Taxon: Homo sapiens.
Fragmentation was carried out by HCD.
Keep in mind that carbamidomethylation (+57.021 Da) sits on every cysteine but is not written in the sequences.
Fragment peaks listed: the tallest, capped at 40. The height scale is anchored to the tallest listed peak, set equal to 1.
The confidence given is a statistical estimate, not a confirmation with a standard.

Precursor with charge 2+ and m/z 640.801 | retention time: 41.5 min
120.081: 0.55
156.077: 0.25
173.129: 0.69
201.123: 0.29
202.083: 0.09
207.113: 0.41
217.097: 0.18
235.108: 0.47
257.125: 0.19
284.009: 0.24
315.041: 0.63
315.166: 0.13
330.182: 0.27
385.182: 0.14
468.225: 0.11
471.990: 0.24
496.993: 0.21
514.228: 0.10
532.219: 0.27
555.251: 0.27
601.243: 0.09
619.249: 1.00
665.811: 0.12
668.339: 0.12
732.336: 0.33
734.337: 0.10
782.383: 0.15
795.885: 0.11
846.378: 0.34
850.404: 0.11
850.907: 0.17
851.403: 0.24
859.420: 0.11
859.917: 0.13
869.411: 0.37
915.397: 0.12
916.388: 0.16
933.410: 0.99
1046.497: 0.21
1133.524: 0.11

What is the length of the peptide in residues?
11 residues long.

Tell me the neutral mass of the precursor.
1279.587 Da, found by subtracting 1.00728 from the m/z and multiplying the difference by 2.

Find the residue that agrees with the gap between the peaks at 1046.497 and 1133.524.
The gap comes to 87.027. The residue that fits is serine (S), residue mass 87.032.

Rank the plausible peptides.
FSISNLSM[+15.9949]QTH
Chance of being right: 99%
Other possibilities: n/a

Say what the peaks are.
156.077,y1
257.125,y2
385.182,y3
532.219,y4
619.249,y5
732.336,y6
846.378,y7
933.410,y8
1046.497,y9
1133.524,y10
235.108,b2
555.251,y5-CH4SO
601.243,y5-H2O
668.339,y6-CH4SO
782.383,y7-CH4SO
869.411,y8-CH4SO
915.397,y8-H2O
916.388,y8-NH3
217.097,b2-H2O
330.182,b3-H2O
207.113,a2
173.129,internal SI-CO
201.123,internal SI
202.083,internal SN
315.166,internal ISN
120.081,imm F

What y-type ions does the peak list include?
y1, y2, y3, y4, y5, y6, y7, y8, y9 and y10.

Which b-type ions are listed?
b2.